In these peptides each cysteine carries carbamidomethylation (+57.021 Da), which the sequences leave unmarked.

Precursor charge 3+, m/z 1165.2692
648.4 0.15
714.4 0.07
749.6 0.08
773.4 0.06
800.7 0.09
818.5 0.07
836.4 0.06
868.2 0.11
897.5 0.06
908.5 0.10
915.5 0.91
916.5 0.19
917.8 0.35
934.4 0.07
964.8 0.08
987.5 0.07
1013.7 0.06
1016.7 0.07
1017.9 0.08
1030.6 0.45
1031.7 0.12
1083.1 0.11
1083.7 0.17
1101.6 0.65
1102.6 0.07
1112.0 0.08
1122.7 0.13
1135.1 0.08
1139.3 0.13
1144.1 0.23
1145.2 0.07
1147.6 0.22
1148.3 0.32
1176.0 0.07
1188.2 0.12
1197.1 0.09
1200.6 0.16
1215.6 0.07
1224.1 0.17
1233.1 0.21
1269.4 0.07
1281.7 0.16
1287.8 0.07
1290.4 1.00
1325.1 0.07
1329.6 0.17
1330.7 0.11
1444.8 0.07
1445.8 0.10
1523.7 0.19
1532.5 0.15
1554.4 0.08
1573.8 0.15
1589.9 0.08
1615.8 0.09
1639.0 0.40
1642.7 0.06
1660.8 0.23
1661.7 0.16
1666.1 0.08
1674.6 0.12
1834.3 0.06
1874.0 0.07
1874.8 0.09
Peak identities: 915.5: y9+, 1030.6: y10+, 1101.6: y11+, 1200.6: y12+, 1444.8: y14+, 1573.8: y15+, 1660.8: y16+, 1874.0: y18+, 987.5: y28+++, 648.4: b5+, 749.6: b6+, 836.4: b7+, 1287.8: b11+, 868.2: b15++, 917.8: b16++, 1083.1: b19++, 1147.6: b20++, 1197.1: b21++, 1233.1: b22++, 1290.4: b23++, 1532.5: b28++, 1639.0: b30++, 1674.6: b31++, 714.4: y7-NH3+, 897.5: y9-H2O+, 908.5: b16-H2O++, 1016.7: b18-H2O++, 1188.2: b21-H2O++, 964.8: b8+ or y19-NH3++, 916.5: y9+ M+1, 1031.7: y10+ M+1, 1102.6: y11+ M+1, 1661.7: y16+ M+1
Top hit: (carb)-QLHLLTSKPILYVANVSEDEVADPSGNENVAK
P(correct): 0.75
Also possible: QLHLLTSK(carb)PILYVANVSEDEVADPSGNENVAK (0.05)
Taxon: Bacillus subtilis

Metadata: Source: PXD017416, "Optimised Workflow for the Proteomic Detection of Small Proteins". The sample derives from Bacillus subtilis subsp. subtilis str. 168. Experimental condition: strain: 168 trp+; material: cells; extract: Lys-C digest; method: LTQ Orbitrap Elite, CID. Peptides were fragmented with CID. Fragment masses are of low resolution, good to about 0.5 m/z.